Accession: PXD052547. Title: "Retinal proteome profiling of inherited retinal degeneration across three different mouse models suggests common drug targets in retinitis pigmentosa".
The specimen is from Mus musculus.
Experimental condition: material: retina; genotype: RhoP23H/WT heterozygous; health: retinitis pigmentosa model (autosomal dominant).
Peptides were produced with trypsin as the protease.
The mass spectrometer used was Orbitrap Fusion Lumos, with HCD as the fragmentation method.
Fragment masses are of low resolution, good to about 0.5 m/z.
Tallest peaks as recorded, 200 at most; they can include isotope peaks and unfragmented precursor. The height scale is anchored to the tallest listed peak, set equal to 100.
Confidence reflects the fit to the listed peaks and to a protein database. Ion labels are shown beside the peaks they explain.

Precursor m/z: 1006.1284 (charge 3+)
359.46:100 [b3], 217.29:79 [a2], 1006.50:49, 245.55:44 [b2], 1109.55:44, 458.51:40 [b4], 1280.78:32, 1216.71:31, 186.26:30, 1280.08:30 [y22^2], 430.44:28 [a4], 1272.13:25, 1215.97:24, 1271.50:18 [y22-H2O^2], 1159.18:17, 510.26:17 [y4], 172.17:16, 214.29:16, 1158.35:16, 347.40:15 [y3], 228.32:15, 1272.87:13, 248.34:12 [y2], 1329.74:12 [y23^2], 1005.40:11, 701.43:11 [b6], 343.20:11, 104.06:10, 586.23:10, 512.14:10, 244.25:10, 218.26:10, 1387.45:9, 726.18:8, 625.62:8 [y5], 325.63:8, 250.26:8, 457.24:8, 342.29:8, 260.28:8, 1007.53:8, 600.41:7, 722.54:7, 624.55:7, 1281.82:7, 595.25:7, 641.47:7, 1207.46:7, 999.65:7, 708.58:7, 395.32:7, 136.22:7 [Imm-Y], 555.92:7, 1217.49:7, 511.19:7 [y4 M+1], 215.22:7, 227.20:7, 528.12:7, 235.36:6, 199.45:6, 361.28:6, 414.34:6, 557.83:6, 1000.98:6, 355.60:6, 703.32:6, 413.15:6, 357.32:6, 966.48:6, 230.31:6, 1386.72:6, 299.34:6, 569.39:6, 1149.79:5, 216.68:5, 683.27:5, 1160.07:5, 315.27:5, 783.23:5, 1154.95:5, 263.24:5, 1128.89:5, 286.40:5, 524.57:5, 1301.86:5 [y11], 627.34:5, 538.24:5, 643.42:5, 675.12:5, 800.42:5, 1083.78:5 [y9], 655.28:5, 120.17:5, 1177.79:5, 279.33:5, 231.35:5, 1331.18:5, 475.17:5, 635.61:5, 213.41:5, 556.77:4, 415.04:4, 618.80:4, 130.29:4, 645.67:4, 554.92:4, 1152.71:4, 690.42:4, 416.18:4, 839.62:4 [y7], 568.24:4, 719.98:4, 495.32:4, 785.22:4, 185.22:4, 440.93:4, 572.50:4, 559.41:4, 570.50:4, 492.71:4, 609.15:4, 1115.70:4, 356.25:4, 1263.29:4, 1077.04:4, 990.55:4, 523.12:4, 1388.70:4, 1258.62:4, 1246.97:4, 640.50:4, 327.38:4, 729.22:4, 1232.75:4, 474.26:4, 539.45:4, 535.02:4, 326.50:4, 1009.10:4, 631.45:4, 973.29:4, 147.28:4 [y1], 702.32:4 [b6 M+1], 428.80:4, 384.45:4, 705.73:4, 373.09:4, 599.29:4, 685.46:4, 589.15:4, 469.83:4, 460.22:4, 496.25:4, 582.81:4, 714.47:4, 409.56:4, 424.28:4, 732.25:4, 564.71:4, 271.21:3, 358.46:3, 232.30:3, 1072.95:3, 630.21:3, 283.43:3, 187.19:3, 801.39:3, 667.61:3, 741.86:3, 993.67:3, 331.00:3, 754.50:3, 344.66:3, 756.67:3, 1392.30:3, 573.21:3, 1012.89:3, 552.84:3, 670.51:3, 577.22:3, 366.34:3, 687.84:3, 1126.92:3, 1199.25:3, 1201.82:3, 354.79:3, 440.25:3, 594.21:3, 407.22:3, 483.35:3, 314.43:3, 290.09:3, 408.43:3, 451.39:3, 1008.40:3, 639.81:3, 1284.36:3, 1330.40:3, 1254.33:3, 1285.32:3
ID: MINVQDVAEC(+57.02)PHFSSFADELTDYVTK (high, 99%)
Molecular formula: C132H198N32O45S2
Theoretical neutral mass: 3015.3630 Da
Cleavages seen: 12 of 25
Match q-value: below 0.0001
Organism: Mus musculus
Observed mass: 3015.363 Da